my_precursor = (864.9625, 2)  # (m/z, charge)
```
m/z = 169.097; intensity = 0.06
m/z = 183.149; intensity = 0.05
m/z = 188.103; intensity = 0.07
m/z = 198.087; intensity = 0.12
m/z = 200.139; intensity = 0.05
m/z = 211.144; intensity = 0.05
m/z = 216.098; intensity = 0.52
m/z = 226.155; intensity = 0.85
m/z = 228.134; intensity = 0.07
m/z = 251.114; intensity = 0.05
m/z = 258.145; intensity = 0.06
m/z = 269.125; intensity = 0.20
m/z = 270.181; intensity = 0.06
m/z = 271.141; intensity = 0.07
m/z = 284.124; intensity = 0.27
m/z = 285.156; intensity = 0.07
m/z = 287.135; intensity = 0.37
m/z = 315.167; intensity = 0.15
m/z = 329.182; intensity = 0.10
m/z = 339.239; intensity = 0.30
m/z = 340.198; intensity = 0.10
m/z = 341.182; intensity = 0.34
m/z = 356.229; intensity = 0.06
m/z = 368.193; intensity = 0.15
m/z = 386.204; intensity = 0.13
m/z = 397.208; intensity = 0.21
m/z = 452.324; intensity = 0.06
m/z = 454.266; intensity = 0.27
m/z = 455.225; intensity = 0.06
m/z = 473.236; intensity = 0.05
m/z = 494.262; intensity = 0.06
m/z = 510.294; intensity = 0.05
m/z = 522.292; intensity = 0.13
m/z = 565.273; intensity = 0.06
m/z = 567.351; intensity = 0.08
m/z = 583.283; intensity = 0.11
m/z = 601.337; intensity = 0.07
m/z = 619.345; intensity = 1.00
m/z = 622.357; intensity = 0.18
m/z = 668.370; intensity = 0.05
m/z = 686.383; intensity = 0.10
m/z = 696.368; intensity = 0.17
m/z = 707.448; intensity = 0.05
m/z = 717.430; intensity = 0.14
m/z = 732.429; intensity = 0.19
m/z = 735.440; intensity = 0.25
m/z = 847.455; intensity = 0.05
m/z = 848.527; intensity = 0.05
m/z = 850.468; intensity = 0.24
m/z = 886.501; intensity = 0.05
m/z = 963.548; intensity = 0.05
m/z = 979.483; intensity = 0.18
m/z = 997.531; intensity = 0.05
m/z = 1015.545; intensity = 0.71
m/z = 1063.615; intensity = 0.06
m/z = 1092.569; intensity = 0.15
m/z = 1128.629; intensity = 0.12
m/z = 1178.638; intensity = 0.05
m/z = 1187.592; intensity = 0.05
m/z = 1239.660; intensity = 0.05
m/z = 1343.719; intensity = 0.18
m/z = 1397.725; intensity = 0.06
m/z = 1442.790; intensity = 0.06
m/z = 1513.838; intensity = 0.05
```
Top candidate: QSAVSQLPADLPKIDF [near certain]
PTMs: none | Chemical formula: C78H125N19O25 | Calculated mass: 1727.9094 Da | Matched intensity: 78% | Backbone bonds with an ion: 11 of 15 | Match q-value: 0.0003 | Order not fixed by the main ion series: Q1-S2, P8-A9, I14-F16
Peak assignments: 522.29 y4; 619.35 y5; 732.43 y6; 847.46 y7; 1015.55 y9; 1128.63 y10; 1343.72 y12; 1442.79 y13; 1513.84 y14; 216.10 b2; 287.14 b3; 386.20 b4; 473.24 b5; 668.37 b13++; 601.34 y5-H2O; 997.53 y9-H2O; 1239.66 y11-NH3; 198.09 b2-H2O; 269.13 b3-H2O; 368.19 b4-H2O; 455.23 b5-H2O; 583.28 b6-H2O; 696.37 b7-H2O; 979.48 b10-H2O; 1092.57 b11-H2O; 188.10 a2; 169.10 PA internal; 183.15 LP-CO internal; 211.14 LP internal; 226.16 PK internal; 258.15 SAV internal; 284.12 PAD internal; 315.17 VSQ internal; 329.18 SQL internal; 339.24 LPK internal; 397.21 LPAD internal; 452.32 LPKI internal; 454.27 DLPK internal; 494.26 PADLP internal; 622.36 PADLPK internal

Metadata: This one is from Caenorhabditis elegans. Digestion of the proteins employed chymotrypsin.